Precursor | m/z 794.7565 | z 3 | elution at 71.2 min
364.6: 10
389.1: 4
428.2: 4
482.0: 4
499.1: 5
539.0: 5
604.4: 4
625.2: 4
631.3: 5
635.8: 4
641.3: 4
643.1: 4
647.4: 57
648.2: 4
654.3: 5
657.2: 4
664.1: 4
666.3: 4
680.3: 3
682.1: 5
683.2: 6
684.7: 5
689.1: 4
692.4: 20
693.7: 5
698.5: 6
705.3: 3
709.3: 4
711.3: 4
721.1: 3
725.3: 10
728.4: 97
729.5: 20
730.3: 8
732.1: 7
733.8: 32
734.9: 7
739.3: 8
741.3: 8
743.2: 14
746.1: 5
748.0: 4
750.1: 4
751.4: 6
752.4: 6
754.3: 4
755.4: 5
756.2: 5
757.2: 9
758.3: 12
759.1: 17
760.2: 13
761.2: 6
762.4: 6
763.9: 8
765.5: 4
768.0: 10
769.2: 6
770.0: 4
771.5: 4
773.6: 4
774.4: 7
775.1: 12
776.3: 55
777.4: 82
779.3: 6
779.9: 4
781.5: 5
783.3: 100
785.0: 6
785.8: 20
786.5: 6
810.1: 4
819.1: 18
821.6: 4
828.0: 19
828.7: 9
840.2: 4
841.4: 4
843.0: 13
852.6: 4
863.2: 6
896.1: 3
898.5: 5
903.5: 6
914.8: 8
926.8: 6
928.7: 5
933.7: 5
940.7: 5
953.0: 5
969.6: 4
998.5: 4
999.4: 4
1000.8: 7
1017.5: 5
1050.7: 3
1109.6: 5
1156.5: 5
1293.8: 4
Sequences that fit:
#1 LENAAGTVESLANLTVAPPTTQGK (prob. 90%)
Calculated mass: 2381.2438 Da
Backbone bonds with an ion: 6 of 23
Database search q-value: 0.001
Source protein: Kettin homolog (ketn-1, V6CLP5)
Organism: Caenorhabditis elegans
Neutral mass: 2381.248 Da
Order taken from the database: L1-A4, A5-A12, N13-L14, V16-A17, P19-K24
Ions assigned: 631.3 y6 | 728.4 y7 | 364.6 y7++ | 898.5 y9 | 428.2 b4 | 1156.5 b12 | 692.4 b14++ | 743.2 b15++ | 828.0 b17++ | 733.8 b15-H2O++ | 783.3 b16-H2O++ | 819.1 b17-H2O++ | 729.5 y7 isotope

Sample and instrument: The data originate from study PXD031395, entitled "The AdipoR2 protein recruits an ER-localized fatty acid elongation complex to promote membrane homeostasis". Species in the dataset: Caenorhabditis elegans and Homo sapiens. Protease for the digest: trypsin. Fragmentation: CID. The fragment scans are low resolution (about ±0.5 m/z).